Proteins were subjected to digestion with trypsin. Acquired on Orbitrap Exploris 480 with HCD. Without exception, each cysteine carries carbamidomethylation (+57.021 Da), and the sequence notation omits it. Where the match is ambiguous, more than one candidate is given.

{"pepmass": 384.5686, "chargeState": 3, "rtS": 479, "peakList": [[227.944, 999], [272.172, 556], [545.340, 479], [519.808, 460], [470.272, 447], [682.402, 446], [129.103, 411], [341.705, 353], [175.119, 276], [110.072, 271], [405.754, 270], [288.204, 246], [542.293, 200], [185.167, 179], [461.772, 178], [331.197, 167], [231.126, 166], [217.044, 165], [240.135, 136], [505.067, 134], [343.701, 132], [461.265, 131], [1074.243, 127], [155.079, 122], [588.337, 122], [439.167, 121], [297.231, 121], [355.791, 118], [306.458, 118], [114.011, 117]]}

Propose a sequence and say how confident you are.
1. LVEKHKEIR (99%)

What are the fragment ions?
175.119 is y1 | 288.204 is y2 | 545.340 is y4 | 682.402 is y5 | 341.705 is y5^2 | 405.754 is y6^2 | 470.272 is y7^2 | 519.808 is y8^2 | 461.265 is y7-H2O^2 | 185.167 is a2 | 110.072 is Imm-H

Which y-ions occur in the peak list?
y1, y2, y4, y5, y6, y7 and y8.